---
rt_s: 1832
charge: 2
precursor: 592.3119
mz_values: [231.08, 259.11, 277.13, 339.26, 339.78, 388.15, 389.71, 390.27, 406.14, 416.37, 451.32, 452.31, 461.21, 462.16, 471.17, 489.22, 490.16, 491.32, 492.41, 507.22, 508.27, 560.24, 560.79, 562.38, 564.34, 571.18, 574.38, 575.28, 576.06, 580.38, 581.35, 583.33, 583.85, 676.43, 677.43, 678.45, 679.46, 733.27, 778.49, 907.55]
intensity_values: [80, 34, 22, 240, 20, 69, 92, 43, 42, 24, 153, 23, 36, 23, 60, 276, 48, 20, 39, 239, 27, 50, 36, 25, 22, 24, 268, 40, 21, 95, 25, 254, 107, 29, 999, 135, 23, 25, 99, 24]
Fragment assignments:
451.32 → y1 +K(tmtpro)
580.38 → y2 +E
677.43 → y3 +P
778.49 → y4 +T
389.71 → y4^2+
907.55 → y5 +E
277.13 → b2 +EF
406.14 → b3 +E
507.22 → b4 +T
733.27 → b6 +PE
562.38 → y2-H2O
259.11 → b2-H2O
388.15 → b3-H2O
489.22 → b4-H2O
583.33 → precursor-H2O^2+
452.31 → y1 isotope
490.16 → b4-H2O isotope
508.27 → b4 isotope
581.35 → y2 isotope
678.45 → y3 isotope
Candidates:
#1 EFETPEK(tmtpro) | 0.99
Modifications: a TMTpro tag on K7
Mass error: -0.1 ppm
Share of listed intensity explained: 69%
Cleavages seen: 5 of 6
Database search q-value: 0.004
Protein match: Nucleolar protein 58 (NOP58, Q9Y2X3)
Observed mass: 1182.609 Da
Residues whose order the peaks leave open: E1-F2

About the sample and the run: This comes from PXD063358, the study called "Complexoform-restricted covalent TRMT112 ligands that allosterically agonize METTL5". The analysed material came from Homo sapiens. Digestion protease: trypsin. MS/MS fragmentation: CID. Expect fragment mass errors of up to 0.5 m/z.